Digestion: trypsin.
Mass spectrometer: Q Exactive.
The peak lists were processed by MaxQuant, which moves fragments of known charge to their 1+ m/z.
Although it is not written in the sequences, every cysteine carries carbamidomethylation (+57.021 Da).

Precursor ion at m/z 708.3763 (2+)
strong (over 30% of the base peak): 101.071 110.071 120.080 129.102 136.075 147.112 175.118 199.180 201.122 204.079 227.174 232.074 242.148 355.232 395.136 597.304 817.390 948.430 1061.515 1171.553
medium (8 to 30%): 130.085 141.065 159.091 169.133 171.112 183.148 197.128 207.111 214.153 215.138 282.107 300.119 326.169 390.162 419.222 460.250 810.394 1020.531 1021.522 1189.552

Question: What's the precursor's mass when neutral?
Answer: From (m/z − 1.00728) × 2 we get 1414.738 Da.

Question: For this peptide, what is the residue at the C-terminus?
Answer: Arginine (R)

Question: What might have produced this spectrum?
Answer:
* ILQIMGYHGLDR (prob. 99%)

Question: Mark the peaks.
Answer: 175.118 (y(1) +R), 460.250 (y(4) +GLD), 597.304 (y(5) +H), 817.390 (y(7) +GY), 948.430 (y(8) +M), 1061.515 (y(9) +I), 227.174 (b(2) +IL), 355.232 (b(3) +Q), 1171.553 (y(10)-H2O), 199.180 (a(2)), 171.112 (int(GL)), 214.153 (int(LQ-CO)), 242.148 (int(LQ)), 101.071 (immonium Q), 110.071 (immonium H), 136.075 (immonium Y)

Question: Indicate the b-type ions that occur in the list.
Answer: b2 and b3.

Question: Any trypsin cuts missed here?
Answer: Missed sites: 0.

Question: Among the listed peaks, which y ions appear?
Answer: y1, y4, y5, y7, y8 and y9.